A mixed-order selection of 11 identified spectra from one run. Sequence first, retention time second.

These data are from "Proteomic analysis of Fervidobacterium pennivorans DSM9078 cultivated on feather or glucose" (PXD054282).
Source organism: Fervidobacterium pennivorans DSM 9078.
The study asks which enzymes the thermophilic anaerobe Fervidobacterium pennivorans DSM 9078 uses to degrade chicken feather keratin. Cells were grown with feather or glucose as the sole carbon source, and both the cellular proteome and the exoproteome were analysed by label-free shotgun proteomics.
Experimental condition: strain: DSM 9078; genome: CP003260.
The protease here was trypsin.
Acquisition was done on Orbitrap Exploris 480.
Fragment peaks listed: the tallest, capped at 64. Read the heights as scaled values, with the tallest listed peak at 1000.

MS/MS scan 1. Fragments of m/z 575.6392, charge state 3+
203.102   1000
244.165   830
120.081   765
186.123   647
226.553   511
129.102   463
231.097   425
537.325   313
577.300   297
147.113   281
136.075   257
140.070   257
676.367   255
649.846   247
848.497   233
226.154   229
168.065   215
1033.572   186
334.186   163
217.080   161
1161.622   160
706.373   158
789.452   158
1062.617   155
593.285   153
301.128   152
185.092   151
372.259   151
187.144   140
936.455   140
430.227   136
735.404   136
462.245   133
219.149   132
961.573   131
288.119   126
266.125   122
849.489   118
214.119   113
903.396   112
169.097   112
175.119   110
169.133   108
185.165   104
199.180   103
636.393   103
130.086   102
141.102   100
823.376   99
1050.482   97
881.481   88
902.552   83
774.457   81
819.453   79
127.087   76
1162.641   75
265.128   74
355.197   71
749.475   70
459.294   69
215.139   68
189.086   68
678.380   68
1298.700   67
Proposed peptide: TEPVHQMIIVFGEPK 0.99
Assignments: F immonium = 120.081, y1-H2O = 129.102, y1-NH3 = 130.086, y1 = 147.113, a2 = 203.102, y2-H2O = 226.154, b2 = 231.097, y2 = 244.165, internal HQ = 266.125, internal PVH = 334.186, y3-H2O = 355.197, y4 = 430.227, internal PVHQ = 462.245, y5 = 577.300, internal PVHQM = 593.285, y11++ = 649.846, y6 = 676.367, internal PVHQMI = 706.373, y7 = 789.452, b7 = 823.376, y8 = 902.552, b8 = 936.455, y9 = 1033.572, y10 = 1161.622, y11 = 1298.700
Elution time: 67.8 minutes

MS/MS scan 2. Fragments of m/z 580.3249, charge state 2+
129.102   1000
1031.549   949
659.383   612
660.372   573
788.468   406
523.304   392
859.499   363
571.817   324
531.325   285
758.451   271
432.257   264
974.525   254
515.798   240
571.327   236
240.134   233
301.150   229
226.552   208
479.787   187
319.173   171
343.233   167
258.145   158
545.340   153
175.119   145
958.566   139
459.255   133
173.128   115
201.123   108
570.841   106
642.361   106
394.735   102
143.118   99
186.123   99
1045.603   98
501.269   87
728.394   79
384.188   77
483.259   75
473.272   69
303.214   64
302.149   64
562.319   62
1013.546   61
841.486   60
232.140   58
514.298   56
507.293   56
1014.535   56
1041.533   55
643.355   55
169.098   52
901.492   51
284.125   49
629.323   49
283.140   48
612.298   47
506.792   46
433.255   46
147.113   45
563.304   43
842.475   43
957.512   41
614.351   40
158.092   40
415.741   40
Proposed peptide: KGDTVQVISGR 0.99
Assignments: y1-NH3 = 158.092, b2-NH3 = 169.098, internal TV-CO = 173.128, y1 = 175.119, b2 = 186.123, internal TV = 201.123, y2 = 232.140, internal ISG-H2O = 240.134, internal ISG = 258.145, b3-H2O = 283.140, b3-NH3 = 284.125, b3 = 301.150, y3-NH3 = 302.149, y3 = 319.173, b4-H2O = 384.188, y4 = 432.257, a5 = 473.272, b5-H2O = 483.259, b5 = 501.269, y5-NH3 = 514.298, y5 = 531.325, p-NH3++ = 571.817, b6-NH3 = 612.298, b6 = 629.323, y6-NH3 = 642.361, y6 = 659.383, b7 = 728.394, y7 = 758.451, y8-NH3 = 842.475, y8 = 859.499, y9 = 974.525, y10-H2O = 1013.546, y10 = 1031.549
Elution time: 21.9 minutes

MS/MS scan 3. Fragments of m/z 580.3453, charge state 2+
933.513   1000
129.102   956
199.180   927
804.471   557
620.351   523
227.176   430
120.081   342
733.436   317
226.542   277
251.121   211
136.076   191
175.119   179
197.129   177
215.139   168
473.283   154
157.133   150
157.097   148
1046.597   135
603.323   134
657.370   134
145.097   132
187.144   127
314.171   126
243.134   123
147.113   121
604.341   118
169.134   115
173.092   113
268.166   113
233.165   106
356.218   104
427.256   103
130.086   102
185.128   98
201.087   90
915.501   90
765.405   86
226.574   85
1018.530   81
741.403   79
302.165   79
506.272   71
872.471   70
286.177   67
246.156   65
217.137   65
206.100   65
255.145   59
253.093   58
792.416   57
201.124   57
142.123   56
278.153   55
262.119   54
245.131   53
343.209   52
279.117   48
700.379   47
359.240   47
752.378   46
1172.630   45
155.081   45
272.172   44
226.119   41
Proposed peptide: LLEAIFNIAR 0.99
Assignments: F immonium = 120.081, internal AI-CO = 157.133, internal EA-CO = 173.092, y1 = 175.119, internal AI = 185.128, a2 = 199.180, internal EA = 201.087, internal LE-CO = 215.139, b2 = 227.176, internal LE = 243.134, y2 = 246.156, internal FN = 262.119, y5-NH3++ = 302.165, internal LEA = 314.171, b3 = 356.218, y3 = 359.240, b4 = 427.256, y4 = 473.283, y5-NH3 = 603.323, y5 = 620.351, y6 = 733.436, y7 = 804.471, y8-H2O = 915.501, y8 = 933.513, y9 = 1046.597
Elution time: 90.5 minutes

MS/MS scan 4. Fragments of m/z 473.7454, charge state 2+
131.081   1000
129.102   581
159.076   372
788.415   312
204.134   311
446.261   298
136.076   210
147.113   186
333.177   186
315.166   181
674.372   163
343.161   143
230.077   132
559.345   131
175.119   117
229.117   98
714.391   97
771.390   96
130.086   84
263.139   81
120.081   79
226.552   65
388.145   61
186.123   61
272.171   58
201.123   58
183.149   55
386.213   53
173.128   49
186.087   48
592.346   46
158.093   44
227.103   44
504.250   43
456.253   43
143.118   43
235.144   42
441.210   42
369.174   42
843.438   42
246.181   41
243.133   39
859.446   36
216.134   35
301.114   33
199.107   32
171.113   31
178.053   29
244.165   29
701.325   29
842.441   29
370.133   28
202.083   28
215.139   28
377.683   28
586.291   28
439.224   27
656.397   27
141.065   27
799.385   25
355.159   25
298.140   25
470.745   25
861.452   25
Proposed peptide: SANDILEGK 0.99
Assignments: y1-H2O = 129.102, y1-NH3 = 130.086, a2 = 131.081, b2-H2O = 141.065, y1 = 147.113, internal AN-CO = 158.093, b2 = 159.076, internal AN = 186.087, y2-H2O = 186.123, internal DI-CO = 201.123, internal ND-CO = 202.083, y2 = 204.134, internal LE-CO = 215.139, internal DI = 229.117, internal ND = 230.077, internal LE = 243.133, internal AND = 301.114, y3-H2O = 315.166, y3 = 333.177, internal NDI = 343.161, b4-H2O = 370.133, b4 = 388.145, y4 = 446.261, y5 = 559.345, y6 = 674.372, y7-NH3 = 771.390, y7 = 788.415, y8 = 859.446
Elution time: 32.2 minutes

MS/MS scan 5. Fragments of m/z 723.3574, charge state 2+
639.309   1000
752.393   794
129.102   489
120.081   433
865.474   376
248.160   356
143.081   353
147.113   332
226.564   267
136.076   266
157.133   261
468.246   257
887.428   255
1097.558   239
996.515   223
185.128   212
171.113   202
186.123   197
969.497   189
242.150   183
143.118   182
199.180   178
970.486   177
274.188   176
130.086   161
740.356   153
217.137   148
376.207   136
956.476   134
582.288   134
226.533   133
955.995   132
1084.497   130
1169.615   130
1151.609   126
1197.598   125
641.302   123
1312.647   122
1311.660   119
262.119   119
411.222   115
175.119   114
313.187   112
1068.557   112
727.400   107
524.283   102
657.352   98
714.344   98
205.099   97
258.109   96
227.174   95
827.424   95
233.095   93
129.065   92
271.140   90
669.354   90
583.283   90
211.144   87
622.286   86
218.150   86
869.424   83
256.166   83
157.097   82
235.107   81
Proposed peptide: AILNM(ox)FTDTTFR 0.99
Assignments: F immonium = 120.081, a2 = 157.133, y1 = 175.119, b2 = 185.128, y4 = 524.283, y5-NH3 = 622.286, y5 = 639.309, p-H2O++ = 714.344, y6 = 740.356, y7-H2O = 869.424, y7 = 887.428
Likely interfering peptide: AALGAEGVGKDVTMIIGNGYTK/3 at m/z 722.38, with b2 = 143.081, y1 = 147.113, y2 = 248.160, b3 = 256.166, b4 = 313.187, y3 = 411.222, y4 = 468.246, y5 = 582.288, b8 = 669.354, y7 = 752.393, y8 = 865.474, b11 = 969.497, y9 = 996.515, y10 = 1097.558, b13 = 1169.615, y12 = 1311.660
Elution time: 74.8 minutes

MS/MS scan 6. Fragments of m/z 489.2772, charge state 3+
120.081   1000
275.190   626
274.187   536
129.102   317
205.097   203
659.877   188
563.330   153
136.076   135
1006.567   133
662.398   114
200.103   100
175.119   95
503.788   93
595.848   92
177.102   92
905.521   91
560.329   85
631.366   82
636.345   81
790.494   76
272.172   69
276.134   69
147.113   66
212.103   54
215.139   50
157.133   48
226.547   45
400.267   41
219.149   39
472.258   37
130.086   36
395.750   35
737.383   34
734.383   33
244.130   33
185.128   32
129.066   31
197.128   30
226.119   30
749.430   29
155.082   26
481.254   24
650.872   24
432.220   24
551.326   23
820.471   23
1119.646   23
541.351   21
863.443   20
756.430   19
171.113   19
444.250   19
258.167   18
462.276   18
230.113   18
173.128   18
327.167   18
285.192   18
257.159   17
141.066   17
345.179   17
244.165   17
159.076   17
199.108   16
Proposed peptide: FGAALTDKVYKPR 0.99
Assignments: F immonium = 120.081, internal GA = 129.066, Y immonium = 136.076, internal AL-CO = 157.133, y1 = 175.119, a2 = 177.102, internal AL = 185.128, internal LT-H2O = 197.128, internal GAA = 200.103, b2 = 205.097, internal LT = 215.139, internal DK = 244.130, y2 = 272.172, b3 = 276.134, internal TDK-H2O = 327.167, internal TDK = 345.179, y6++ = 395.750, y3 = 400.267, y8++ = 503.788, y9-H2O++ = 551.326, y9++ = 560.329, y4 = 563.330, y10++ = 595.848, y11++ = 631.366, y12-H2O++ = 650.872, y12++ = 659.877, y5 = 662.398, y6 = 790.494, y7 = 905.521, y8 = 1006.567, y9 = 1119.646
Elution time: 35.2 minutes

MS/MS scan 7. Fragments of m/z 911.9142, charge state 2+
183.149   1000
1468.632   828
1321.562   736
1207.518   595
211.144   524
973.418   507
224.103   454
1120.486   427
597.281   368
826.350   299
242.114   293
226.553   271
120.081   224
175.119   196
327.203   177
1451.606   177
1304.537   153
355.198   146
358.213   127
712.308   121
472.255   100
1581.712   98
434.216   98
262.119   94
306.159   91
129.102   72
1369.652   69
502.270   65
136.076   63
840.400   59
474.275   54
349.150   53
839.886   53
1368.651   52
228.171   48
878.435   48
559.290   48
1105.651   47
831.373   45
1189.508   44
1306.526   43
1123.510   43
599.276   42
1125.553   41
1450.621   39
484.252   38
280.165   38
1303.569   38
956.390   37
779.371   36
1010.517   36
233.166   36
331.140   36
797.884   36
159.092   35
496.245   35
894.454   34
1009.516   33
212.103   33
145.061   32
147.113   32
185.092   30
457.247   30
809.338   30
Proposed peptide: GSPIFNSFFNDYQMR 0.99
Assignments: F immonium = 120.081, Y immonium = 136.076, b2 = 145.061, y1 = 175.119, internal PI-CO = 183.149, internal SP = 185.092, internal PI = 211.144, b3-H2O = 224.103, b3 = 242.114, internal FN = 262.119, y2 = 306.159, a4 = 327.203, internal FNS-H2O = 331.140, internal FNS = 349.150, b4 = 355.198, internal PIF = 358.213, y3 = 434.216, internal PIFN = 472.255, b5-H2O = 484.252, b5 = 502.270, internal PIFNS = 559.290, y4 = 597.281, b6-NH3 = 599.276, y5 = 712.308, y6 = 826.350, y13-NH3++ = 831.373, y13++ = 839.886, y7-NH3 = 956.390, y7 = 973.418, y8 = 1120.486, y9-H2O = 1189.508, y9 = 1207.518, y10-NH3 = 1304.537, y10 = 1321.562, y11-H2O = 1450.621, y11-NH3 = 1451.606, y11 = 1468.632, y12 = 1581.712
Elution time: 92.8 minutes

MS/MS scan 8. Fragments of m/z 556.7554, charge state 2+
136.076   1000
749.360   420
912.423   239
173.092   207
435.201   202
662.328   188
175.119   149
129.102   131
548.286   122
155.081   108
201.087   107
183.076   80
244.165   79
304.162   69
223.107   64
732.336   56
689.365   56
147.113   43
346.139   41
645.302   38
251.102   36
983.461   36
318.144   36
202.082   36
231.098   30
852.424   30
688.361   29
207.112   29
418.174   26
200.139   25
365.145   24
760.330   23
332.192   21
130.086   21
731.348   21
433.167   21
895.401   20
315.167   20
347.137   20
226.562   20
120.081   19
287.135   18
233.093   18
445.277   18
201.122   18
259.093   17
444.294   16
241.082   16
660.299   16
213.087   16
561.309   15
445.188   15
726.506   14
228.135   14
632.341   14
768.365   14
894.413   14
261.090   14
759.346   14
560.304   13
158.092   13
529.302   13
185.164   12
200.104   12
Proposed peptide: EAYSNIMER 0.99
Assignments: Y immonium = 136.076, y1-NH3 = 158.092, a2 = 173.092, y1 = 175.119, b2-H2O = 183.076, internal NI-CO = 200.139, b2 = 201.087, internal SN = 202.082, internal YS-CO = 223.107, internal NI = 228.135, internal ME-CO = 233.093, internal YS = 251.102, internal ME = 261.090, y2-NH3 = 287.135, y2 = 304.162, internal SNI = 315.167, b3-H2O = 346.139, internal YSN-H2O = 347.137, internal YSN = 365.145, y3-NH3 = 418.174, b4-H2O = 433.167, y3 = 435.201, y4 = 548.286, y5-NH3 = 645.302, b6-H2O = 660.299, y5 = 662.328, y6-H2O = 731.348, y6-NH3 = 732.336, y6 = 749.360, y7-H2O = 894.413, y7-NH3 = 895.401, y7 = 912.423, y8 = 983.461
Elution time: 38.9 minutes

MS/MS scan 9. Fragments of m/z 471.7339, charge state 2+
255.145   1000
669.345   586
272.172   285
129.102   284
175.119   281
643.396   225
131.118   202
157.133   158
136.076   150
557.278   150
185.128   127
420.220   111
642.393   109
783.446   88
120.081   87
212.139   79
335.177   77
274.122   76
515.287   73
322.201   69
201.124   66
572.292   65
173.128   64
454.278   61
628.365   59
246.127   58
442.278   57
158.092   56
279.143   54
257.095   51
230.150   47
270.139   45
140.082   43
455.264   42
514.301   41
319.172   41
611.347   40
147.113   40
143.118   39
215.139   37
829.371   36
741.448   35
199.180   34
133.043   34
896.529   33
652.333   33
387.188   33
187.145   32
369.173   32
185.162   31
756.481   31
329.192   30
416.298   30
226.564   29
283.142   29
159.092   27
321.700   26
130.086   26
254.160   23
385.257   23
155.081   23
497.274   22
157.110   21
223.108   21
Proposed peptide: IC(cam)PGWGPR 0.99
Assignments: C(cam) immonium = 133.043, internal PG = 155.081, y1-NH3 = 158.092, W immonium = 159.092, y1 = 175.119, a2 = 246.127, y2-H2O = 254.160, y2-NH3 = 255.145, y2 = 272.172, b2 = 274.122, y3 = 329.192, y6++ = 335.177, y5 = 572.292, y6 = 669.345, y7 = 829.371
Likely interfering peptide: KGDITILIHTGSR/3 at m/z 470.94, with y3 = 319.172, y4 = 420.220, y5 = 557.278, b6 = 628.365, b7 = 741.448, y7 = 783.446, y8 = 896.529
Elution time: 37.5 minutes

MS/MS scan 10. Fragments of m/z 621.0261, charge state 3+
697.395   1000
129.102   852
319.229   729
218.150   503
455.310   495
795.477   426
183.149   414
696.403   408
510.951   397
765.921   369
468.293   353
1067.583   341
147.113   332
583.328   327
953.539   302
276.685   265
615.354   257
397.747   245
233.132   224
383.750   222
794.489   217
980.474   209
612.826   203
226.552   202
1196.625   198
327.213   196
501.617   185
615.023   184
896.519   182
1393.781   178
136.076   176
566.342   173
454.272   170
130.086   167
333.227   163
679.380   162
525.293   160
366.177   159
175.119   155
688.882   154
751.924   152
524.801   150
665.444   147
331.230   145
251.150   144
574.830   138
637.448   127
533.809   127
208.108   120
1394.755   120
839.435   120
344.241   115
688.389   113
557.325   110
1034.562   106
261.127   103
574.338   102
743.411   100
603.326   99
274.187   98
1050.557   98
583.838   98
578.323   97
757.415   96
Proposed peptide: RGIKPIENGTVIDHIAK 0.99
Assignments: y1-H2O = 129.102, y1-NH3 = 130.086, y1 = 147.113, y2 = 218.150, internal HI = 251.150, b5++ = 276.685, b3 = 327.213, y3 = 331.230, b6++ = 333.227, internal IDH = 366.177, b7++ = 397.747, b4 = 455.310, y4 = 468.293, b10-H2O++ = 524.801, b10-NH3++ = 525.293, b10++ = 533.809, b11-H2O++ = 574.338, b11-NH3++ = 574.830, p-H2O+++ = 615.023, p-NH3+++ = 615.354, a6 = 637.448, b6 = 665.444, y6-NH3 = 679.380, b13-H2O++ = 688.389, b13-NH3++ = 688.882, y6 = 696.403, b13++ = 697.395, b14-NH3++ = 757.415, b14++ = 765.921, b7 = 794.489, y7 = 795.477, y8 = 896.519, y9 = 953.539, y10-NH3 = 1050.557, y10 = 1067.583, y11 = 1196.625, b13 = 1393.781
Elution time: 33.9 minutes

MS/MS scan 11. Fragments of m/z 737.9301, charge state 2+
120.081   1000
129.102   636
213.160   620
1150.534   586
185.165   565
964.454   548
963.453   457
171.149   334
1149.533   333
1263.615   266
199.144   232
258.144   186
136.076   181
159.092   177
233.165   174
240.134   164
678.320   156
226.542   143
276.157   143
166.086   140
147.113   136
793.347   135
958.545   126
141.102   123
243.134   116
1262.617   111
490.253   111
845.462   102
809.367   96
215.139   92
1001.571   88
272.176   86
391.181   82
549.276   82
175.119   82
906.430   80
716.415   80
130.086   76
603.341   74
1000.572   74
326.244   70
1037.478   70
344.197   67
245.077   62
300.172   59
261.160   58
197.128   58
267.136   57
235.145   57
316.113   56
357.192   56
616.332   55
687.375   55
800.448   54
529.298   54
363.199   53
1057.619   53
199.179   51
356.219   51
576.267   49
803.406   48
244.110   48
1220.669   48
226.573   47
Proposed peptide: ITFISLIASPEGVK 0.99
Assignments: F immonium = 120.081, y1-H2O = 129.102, y1-NH3 = 130.086, y1 = 147.113, b2-H2O = 197.128, b2 = 215.139, b3-H2O = 344.197, y5 = 529.298, y6 = 616.332, y7 = 687.375, y8 = 800.448, y10 = 1000.572, y10 13C = 1001.571
Likely interfering peptide: VIIWGIDEWSTR/2 at m/z 737.89, with y1 = 175.119, b2 = 213.160, b3 = 326.244, y3 = 363.199, y4 = 549.276, y5 = 678.320, y6 = 793.347, y7 = 906.430, y8 = 963.453, y9 = 1149.533, y10 = 1262.617
Elution time: 92.8 minutes